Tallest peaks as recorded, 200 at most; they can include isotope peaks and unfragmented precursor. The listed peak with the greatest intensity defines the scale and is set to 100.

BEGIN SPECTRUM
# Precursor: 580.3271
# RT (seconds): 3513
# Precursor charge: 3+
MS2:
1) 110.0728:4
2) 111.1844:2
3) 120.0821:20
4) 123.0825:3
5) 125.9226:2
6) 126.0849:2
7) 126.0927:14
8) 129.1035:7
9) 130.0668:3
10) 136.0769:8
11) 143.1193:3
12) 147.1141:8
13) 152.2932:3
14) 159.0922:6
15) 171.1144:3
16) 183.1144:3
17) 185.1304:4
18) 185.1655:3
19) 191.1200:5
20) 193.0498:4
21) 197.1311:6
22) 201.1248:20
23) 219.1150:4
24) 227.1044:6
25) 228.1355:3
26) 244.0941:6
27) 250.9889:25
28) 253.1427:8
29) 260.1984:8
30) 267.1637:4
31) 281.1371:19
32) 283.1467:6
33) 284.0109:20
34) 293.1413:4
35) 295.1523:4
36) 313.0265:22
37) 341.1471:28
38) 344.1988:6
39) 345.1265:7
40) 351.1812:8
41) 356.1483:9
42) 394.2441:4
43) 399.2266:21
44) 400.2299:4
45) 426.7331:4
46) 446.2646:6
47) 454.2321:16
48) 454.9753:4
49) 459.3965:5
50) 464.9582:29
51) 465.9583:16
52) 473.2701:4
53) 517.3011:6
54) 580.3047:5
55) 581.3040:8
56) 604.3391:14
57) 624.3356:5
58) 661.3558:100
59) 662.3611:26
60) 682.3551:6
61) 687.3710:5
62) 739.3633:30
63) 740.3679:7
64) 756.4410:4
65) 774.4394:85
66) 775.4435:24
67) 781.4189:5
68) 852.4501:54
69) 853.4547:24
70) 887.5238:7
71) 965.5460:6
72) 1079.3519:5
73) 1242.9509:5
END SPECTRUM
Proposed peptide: (+42.01)-DIKPENLLLGSAGELK, probability 99%
Protein's organism: Homo sapiens
Order taken from the database: D1-K3, P4-N6, G13-E14
Annotation:
y1-H2O 129.1035
LG-CO internal 143.1193
y1 147.1141
LG internal 171.1144
PE internal 227.1044
NL internal 228.1355
EN internal 244.0941
y2 260.1984
PEN internal 341.1471
b3 399.2266
b3 13C 400.2299
b7++ 426.7331
y4 446.2646
PENL internal 454.2321
y5 517.3011
y6 604.3391
y7 661.3558
y7 13C 662.3611
b6 739.3633
b6 13C 740.3679
y8 774.4394
y8 13C 775.4435
b7 852.4501
b7 13C 853.4547
y9 887.5238
b8 965.5460

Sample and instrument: Sample: Homo sapiens. Protease: trypsin. The method of fragmentation was HCD.